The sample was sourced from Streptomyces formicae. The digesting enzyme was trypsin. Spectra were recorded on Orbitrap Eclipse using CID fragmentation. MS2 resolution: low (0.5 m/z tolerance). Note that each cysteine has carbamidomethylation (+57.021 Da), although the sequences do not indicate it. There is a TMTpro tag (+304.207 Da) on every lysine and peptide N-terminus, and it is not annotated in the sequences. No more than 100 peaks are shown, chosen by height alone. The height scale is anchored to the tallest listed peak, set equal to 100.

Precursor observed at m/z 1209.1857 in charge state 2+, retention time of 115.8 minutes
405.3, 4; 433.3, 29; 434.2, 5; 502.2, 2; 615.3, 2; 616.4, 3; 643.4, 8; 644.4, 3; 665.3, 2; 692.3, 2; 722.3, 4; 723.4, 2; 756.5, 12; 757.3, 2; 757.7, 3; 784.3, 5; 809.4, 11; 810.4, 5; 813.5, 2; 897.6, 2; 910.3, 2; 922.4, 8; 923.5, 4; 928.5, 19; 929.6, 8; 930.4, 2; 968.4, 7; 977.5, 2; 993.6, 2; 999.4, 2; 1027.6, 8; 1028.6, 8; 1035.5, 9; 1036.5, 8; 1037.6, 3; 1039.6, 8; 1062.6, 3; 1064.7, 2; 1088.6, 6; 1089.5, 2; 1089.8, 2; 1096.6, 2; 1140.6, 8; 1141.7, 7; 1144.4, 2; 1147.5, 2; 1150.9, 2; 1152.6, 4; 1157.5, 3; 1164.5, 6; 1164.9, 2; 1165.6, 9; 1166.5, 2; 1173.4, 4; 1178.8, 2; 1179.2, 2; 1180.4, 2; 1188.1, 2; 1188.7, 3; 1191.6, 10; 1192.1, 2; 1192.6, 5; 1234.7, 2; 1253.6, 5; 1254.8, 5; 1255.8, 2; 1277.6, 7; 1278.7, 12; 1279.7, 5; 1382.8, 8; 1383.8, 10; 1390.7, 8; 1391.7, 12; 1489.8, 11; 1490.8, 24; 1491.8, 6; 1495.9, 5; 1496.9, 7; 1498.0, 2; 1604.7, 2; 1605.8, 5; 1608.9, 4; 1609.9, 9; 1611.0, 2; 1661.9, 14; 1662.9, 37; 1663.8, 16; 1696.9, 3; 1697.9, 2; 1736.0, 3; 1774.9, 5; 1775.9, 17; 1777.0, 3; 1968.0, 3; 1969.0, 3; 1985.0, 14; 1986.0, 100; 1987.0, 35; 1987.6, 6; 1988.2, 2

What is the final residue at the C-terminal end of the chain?
Residue: arginine (R).

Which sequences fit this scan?
QPLLGDVLLELLSGYTEPR (confidence 99%)

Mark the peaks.
665.3  y5
722.3  y6
809.4  y7
922.4  y8
1035.5  y9
1164.5  y10
1277.6  y11
1390.7  y12
1489.8  y13
1661.9  y15
1774.9  y16
1985.0  y18
433.3  b1
643.4  b3
756.5  b4
813.5  b5
928.5  b6
1027.6  b7
1140.6  b8
1253.6  b9
1382.8  b10
1495.9  b11
1608.9  b12
1968.0  y18-NH3
1736.0  b14-NH3
405.3  a1
615.3  a3
434.2  b1 M+1
644.4  b3 M+1
723.4  y6 M+1
757.3  b4 M+1
810.4  y7 M+1
923.5  y8 M+1
929.6  b6 M+1
1969.0  y18-NH3 M+1

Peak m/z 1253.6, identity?
Ion b9 is the peak at m/z 1253.6: the first 9 residues (QPLLGDVLL), charge 1+.

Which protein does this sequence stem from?
Regulatory protein (KY5_0675, A0A291Q2E2), residues 155 to 173.

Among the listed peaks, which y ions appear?
y5, y6, y7, y8, y9, y10, y11, y12, y13, y15, y16 and y18.

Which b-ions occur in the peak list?
b1, b3, b4, b5, b6, b7, b8, b9, b10, b11 and b12.